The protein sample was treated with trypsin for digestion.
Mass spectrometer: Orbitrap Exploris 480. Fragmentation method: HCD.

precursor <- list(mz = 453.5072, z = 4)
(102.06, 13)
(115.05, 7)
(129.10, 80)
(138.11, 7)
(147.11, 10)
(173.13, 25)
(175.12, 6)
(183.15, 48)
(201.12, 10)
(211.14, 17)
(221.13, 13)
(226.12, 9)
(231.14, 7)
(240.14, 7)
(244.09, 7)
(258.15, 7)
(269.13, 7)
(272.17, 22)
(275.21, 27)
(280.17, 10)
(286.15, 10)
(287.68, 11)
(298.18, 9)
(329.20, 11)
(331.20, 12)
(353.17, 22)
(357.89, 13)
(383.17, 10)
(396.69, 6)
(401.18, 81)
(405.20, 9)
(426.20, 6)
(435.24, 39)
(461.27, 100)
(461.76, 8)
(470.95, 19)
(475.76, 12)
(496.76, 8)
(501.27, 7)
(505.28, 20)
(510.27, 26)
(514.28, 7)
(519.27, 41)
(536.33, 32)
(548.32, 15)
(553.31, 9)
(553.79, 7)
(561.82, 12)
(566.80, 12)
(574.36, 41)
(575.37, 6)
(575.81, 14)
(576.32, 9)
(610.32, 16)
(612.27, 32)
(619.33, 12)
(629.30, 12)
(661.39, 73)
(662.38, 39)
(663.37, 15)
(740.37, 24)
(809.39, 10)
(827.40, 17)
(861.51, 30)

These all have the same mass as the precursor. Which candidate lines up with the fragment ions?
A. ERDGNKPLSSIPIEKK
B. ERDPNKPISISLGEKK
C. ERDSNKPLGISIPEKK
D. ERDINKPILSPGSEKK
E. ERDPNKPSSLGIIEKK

Answer B: ERDPNKPISISLGEKK.

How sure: 0.99
Fragment annotation: a1 at 102.06 | y1-18 at 129.10 | y2^2 at 138.11 | y1 at 147.11 | internal IS-28 at 173.13 | internal PI-28 at 183.15 | internal IS at 201.12 | internal PI at 211.14 | y4^2 at 231.14 | internal EK-18 at 240.14 | internal EK at 258.15 | b2-17 at 269.13 | y2 at 275.21 | internal PIS-18 at 280.17 | b2 at 286.15 | y5^2 at 287.68 | internal PIS at 298.18 | y6^2 at 331.20 | y10^3 at 357.89 | b3-18 at 383.17 | b3 at 401.18 | y4 at 461.27 | y13^3 at 470.95 | b8^2 at 475.76 | b9-18^2 at 510.27 | b9^2 at 519.27 | y10^2 at 536.33 | b10-18^2 at 566.80 | y5 at 574.36 | b10^2 at 575.81 | b11-18^2 at 610.32 | b5 at 612.27 | b11^2 at 619.33 | y6 at 661.39 | b6 at 740.37 | y8 at 861.51